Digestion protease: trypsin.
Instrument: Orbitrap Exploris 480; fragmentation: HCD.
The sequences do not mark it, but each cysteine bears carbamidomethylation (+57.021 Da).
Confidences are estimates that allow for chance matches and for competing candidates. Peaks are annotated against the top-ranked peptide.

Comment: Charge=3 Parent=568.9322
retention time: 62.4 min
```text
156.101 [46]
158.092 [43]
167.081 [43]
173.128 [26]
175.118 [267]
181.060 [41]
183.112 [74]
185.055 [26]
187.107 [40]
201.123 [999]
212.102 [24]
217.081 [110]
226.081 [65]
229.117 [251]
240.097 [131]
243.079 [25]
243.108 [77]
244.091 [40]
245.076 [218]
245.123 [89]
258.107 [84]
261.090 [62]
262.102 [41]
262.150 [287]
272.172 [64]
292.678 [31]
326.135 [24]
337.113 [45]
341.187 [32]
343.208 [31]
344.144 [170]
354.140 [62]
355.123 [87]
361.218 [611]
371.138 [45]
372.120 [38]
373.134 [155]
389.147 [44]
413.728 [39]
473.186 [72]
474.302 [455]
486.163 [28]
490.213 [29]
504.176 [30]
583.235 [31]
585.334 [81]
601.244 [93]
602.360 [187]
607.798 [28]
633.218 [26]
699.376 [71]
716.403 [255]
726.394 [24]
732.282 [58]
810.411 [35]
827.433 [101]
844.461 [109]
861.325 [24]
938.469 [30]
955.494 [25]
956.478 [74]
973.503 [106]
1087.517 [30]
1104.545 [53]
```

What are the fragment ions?
175.118 is y1 | 262.150 is y2 | 361.218 is y3 | 474.302 is y4 | 602.360 is y5 | 716.403 is y6 | 844.461 is y7 | 973.503 is y8 | 1104.545 is y9 | 229.117 is b2 | 344.144 is b3 | 473.186 is b4 | 601.244 is b5 | 732.282 is b6 | 861.325 is b7 | 158.092 is y1-NH3 | 245.123 is y2-NH3 | 343.208 is y3-H2O | 585.334 is y5-NH3 | 292.678 is y5-H2O^2 | 699.376 is y6-NH3 | 827.433 is y7-NH3 | 413.728 is y7-H2O^2 | 955.494 is y8-H2O | 956.478 is y8-NH3 | 1087.517 is y9-NH3 | 607.798 is y10-H2O^2 | 326.135 is b3-H2O | 583.235 is b5-H2O | 201.123 is a2 | 187.107 is VS internal | 217.081 is DE-CO internal | 240.097 is EQ-H2O internal | 243.079 is ME-H2O internal | 243.108 is QN internal | 245.076 is DE internal | 258.107 is EQ internal | 261.090 is ME internal | 355.123 is DEQ-H2O internal | 371.138 is EQM-H2O internal | 373.134 is DEQ internal | 389.147 is EQM internal | 504.176 is DEQM internal

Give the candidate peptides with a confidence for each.
DLDEQMEQNQIVSR (0.99)

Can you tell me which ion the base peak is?
The signal at m/z 201.123 corresponds to a2, namely the first 2 residues (DL), charge 1+, minus CO.

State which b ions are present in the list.
b2, b3, b4, b5, b6 and b7.